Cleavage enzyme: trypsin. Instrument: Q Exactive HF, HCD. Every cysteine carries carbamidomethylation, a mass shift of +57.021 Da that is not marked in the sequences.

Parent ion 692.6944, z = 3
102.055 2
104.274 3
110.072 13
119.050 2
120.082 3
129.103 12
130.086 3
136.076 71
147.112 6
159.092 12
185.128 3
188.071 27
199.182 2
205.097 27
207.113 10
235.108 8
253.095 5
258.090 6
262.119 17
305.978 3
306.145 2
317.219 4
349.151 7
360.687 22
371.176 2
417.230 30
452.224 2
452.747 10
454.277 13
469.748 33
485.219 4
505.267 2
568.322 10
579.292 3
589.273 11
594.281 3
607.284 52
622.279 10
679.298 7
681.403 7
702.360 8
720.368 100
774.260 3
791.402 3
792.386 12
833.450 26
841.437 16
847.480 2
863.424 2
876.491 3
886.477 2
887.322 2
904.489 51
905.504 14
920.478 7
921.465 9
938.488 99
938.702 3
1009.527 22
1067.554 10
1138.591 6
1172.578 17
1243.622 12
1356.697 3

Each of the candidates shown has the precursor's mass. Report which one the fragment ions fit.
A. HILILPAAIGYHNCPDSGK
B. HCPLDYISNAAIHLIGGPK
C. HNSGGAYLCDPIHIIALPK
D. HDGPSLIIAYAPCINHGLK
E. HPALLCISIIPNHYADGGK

D: HDGPSLIIAYAPCINHGLK.

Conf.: secure
Annotation:
110.072,H immonium
129.103,y(1)-18
130.086,y(1)-17
136.076,Y immonium
147.112,y(1)
185.128,internal-IA
207.113,internal-AY-28
235.108,internal-AY
253.095,b(2)
258.090,internal-PC
306.145,internal-AYA
317.219,y(3)
360.687,b(7)^2+
371.176,internal-PCI
417.230,b(8)^2+
452.747,b(9)^2+
454.277,y(4)
469.748,y(8)^2+
485.219,internal-PCIN
505.267,y(9)^2+
568.322,y(5)
579.292,a(6)
589.273,b(6)-18
607.284,b(6)
622.279,internal-PCINH
679.298,internal-PCINHG
681.403,y(6)
702.360,b(7)-18
720.368,b(7)
833.450,b(8)
841.437,y(7)
876.491,a(9)
886.477,b(9)-18
904.489,b(9)
921.465,y(8)-17
938.488,y(8)
1009.527,y(9)
1067.554,b(10)
1138.591,b(11)
1172.578,y(10)
1243.622,y(11)
1356.697,y(12)